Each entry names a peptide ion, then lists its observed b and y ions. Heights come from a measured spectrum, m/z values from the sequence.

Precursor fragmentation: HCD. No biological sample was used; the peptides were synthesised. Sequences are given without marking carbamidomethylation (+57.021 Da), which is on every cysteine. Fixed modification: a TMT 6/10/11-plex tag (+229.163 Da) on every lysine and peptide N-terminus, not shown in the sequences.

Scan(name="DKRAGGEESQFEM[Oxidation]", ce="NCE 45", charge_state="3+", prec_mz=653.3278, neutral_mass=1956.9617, peak_list=[(166.053,1000,"y1"),(345.197,333,"b1"),(651.364,293,"b8²⁺"),(586.843,267,"b7²⁺"),(694.880,240,"b9²⁺"),(758.910,173,"b10²⁺"),(429.782,80,"b3²⁺"),(295.096,67,"y2"),(522.322,53,"b6²⁺"),(351.731,13,"b2²⁺"),(493.811,13,"b5²⁺"),(1388.753,13,"b9")])

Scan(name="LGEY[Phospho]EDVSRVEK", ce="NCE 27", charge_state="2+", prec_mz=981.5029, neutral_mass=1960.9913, peak_list=[(1016.418,1000,"b6"),(946.588,940,"y6"),(376.276,550,"y1"),(343.254,440,"b1"),(810.379,320,"y11²⁺"),(793.869,310,"b11²⁺"),(529.318,260,"b3"),(1586.730,260,"b11"),(505.318,160,"y2"),(604.387,160,"y3"),(847.520,150,"y5"),(901.391,150,"b5"),(1433.688,150,"y9"),(1619.752,140,"y11"),(1061.615,110,"y7"),(1115.486,110,"b7"),(400.276,80,"b2")])

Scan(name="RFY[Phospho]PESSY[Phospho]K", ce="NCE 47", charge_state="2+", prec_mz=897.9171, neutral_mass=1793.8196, peak_list=[(386.271,1000,"b1"),(376.276,450,"y1"),(533.340,220,"b2"),(1019.465,120,"y6"),(706.337,110,"y3"),(776.369,100,"b3"),(619.305,90,"y2"),(793.369,80,"y4"),(1002.465,70,"b5"),(501.736,20,"b5²⁺")])

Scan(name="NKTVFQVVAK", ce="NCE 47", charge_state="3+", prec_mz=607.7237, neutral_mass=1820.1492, peak_list=[(447.313,1000,"y2"),(401.763,790,"b3²⁺"),(451.297,780,"b4²⁺"),(376.276,710,"y1"),(588.861,710,"b6²⁺"),(546.381,680,"y3"),(524.831,520,"b5²⁺"),(344.213,270,"b1"),(351.239,270,"b2²⁺"),(802.519,140,"b3"),(701.471,110,"b2"),(901.587,110,"b4"),(773.508,100,"y5"),(920.577,80,"y6"),(638.395,70,"b7²⁺"),(1048.656,70,"b5"),(387.258,60,"y5²⁺"),(1176.714,60,"b6"),(510.326,30,"y7²⁺")])